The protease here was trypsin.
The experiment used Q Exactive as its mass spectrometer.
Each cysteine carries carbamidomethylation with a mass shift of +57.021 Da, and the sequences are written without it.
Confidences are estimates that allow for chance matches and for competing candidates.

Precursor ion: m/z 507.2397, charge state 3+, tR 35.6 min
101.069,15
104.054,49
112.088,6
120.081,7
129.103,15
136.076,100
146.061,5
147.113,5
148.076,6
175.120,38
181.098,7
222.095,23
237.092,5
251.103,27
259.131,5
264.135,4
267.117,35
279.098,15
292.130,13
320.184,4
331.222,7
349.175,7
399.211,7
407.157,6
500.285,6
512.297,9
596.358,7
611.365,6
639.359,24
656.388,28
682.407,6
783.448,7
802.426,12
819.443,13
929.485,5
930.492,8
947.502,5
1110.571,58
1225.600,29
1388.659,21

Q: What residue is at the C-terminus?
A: R, that is, arginine.

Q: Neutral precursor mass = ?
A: 1518.697 Da; that is (m/z − 1.00728) times 3.

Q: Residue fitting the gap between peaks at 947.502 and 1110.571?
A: The spacing comes out at 163.069. That corresponds to tyrosine (Y), residue mass 163.063.

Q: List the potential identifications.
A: MYDYQYPVERR, 99%

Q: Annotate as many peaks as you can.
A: 175.120 y1, 331.222 y2, 656.388 y5, 819.443 y6, 947.502 y7, 1110.571 y8, 1225.600 y9, 1388.659 y10, 639.359 y5-17, 320.184 y5-17(2+), 802.426 y6-17, 929.485 y7-18, 930.492 y7-17, 267.117 a2, 251.103 int(YD-28), 264.135 int(YQ-28), 279.098 int(YD), 292.130 int(YQ), 407.157 int(DYQ), 104.054 imm(M), 112.088 imm(R-17), 136.076 imm(Y)

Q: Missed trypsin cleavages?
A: Yes, 1: after R10.

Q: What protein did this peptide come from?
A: Cytoplasmic filament protein A (HMPREF9195_01618, A0AA87TEN0, Treponema medium), residues 511 to 521.